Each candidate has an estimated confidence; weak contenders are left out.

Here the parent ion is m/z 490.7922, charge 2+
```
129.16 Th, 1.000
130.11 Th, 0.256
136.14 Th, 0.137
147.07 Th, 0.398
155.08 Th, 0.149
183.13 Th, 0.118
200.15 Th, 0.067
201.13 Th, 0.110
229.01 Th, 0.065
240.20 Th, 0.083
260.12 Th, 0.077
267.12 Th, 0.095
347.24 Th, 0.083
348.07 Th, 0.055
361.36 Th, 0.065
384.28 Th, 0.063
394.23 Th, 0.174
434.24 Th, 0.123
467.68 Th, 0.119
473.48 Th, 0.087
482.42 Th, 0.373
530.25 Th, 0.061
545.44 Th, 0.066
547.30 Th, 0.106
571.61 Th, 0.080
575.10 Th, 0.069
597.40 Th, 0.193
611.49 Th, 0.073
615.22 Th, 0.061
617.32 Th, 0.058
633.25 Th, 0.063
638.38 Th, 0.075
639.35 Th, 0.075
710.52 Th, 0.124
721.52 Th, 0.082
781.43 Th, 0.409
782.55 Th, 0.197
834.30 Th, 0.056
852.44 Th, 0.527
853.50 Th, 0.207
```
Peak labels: 147.07 is y1; 260.12 is y2; 347.24 is y3; 434.24 is y4; 597.40 is y5; 710.52 is y6; 781.43 is y7; 852.44 is y8; 200.15 is b2; 384.28 is b4; 547.30 is b5; 721.52 is b7; 129.16 is y1-18; 183.13 is b2-17; 530.25 is b5-17; 617.32 is b6-17; 136.14 is imm(Y); 782.55 is y7 13C; 853.50 is y8 13C
Top candidate: KAALYSSIK
Confidence: almost certain, 99%
Error: -0.4 ppm; Share of listed intensity explained: 64%; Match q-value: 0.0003; Measured neutral mass: 979.570 Da; Order taken from the database: none

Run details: The sample analysed here came from Mus musculus. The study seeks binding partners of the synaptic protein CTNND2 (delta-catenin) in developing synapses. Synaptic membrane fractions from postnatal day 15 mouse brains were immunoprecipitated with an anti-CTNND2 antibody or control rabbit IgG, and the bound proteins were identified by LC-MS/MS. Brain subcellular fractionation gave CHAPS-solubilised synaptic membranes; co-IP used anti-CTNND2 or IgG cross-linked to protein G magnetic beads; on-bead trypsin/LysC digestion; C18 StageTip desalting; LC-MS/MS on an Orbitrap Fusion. Experimental condition: strain: Swiss; material: brain synaptic membrane fraction; time: postnatal day 15. The proteins underwent trypsin digestion. The peptide ions were fragmented by HCD; the mass spectrometer was Orbitrap Fusion. Fragment tolerance: 0.5 m/z.